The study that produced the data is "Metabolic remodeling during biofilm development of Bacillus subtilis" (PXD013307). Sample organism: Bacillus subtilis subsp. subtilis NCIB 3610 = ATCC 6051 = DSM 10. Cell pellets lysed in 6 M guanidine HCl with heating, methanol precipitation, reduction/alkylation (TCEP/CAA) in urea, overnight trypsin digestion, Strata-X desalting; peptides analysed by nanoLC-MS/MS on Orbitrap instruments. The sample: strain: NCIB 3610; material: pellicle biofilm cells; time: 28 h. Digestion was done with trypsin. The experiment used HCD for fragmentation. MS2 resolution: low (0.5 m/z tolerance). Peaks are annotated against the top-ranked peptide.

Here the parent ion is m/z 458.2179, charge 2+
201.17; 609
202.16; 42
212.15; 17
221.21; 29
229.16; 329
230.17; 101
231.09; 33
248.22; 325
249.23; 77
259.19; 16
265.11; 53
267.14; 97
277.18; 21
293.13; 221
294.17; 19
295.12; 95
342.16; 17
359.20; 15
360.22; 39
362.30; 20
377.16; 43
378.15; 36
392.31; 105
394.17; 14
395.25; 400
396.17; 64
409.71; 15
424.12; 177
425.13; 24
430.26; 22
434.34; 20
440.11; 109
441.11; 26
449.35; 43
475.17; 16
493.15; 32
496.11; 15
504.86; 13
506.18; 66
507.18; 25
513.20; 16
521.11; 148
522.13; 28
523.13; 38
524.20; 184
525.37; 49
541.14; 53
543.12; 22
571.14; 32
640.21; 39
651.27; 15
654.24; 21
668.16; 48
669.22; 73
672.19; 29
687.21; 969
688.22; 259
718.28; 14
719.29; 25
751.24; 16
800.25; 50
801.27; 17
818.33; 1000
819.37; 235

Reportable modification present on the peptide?
None.

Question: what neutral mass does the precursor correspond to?
M = (m/z − 1.00728) × 2 = 914.421 Da.

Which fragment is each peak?
248.22 y2 | 395.25 y3 | 524.20 y4 | 687.21 y5 | 818.33 y6 | 229.16 b2 | 392.31 b3 | 521.11 b4 | 668.16 b5 | 377.16 y3-H2O | 506.18 y4-H2O | 669.22 y5-H2O | 201.17 a2 | 396.17 y3 isotope | 522.13 b4 isotope | 525.37 y4 isotope | 688.22 y5 isotope | 819.37 y6 isotope

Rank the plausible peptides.
PMYEFTK
Posterior probability: 99%

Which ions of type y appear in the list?
y2, y3, y4, y5 and y6.

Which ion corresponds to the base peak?
The identity of the m/z 818.33 peak is y6: the last 6 residues (MYEFTK), charge 1+.

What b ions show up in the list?
b2, b3, b4 and b5.